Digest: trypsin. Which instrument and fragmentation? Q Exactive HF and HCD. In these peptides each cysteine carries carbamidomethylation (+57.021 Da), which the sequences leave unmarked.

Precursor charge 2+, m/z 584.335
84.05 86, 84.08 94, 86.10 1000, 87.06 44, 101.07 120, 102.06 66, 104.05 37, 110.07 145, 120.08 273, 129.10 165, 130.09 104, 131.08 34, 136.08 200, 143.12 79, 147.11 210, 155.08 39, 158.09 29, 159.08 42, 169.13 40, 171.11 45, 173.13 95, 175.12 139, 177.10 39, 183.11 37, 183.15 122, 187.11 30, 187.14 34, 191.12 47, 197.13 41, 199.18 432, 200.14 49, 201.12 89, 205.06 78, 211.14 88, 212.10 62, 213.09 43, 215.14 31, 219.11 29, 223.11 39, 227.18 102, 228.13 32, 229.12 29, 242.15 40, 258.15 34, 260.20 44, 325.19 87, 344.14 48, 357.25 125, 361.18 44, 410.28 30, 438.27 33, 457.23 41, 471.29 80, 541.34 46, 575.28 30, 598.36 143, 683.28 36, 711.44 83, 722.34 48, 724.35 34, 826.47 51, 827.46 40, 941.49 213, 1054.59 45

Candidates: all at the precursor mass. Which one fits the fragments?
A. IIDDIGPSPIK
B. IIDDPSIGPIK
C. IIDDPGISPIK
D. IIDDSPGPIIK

A
In terms of matched b and y ions, the counts are 11 for A, 9 for B, 9 for C and 8 for D.

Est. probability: 0.99
Peak labels: K-NH3 immonium at 84.08 | L/I immonium at 86.10 | y1-H2O at 129.10 | y1-NH3 at 130.09 | internal IG-CO at 143.12 | y1 at 147.11 | internal GP at 155.08 | internal IG at 171.11 | internal PI-CO at 183.15 | a2 at 199.18 | internal ID-CO at 201.12 | internal PI at 211.14 | b2 at 227.18 | internal ID at 229.12 | y2 at 260.20 | internal IDD at 344.14 | y3 at 357.25 | b4 at 457.23 | y5 at 541.34 | y6 at 598.36 | y7 at 711.44 | y8 at 826.47 | y9 at 941.49 | y10 at 1054.59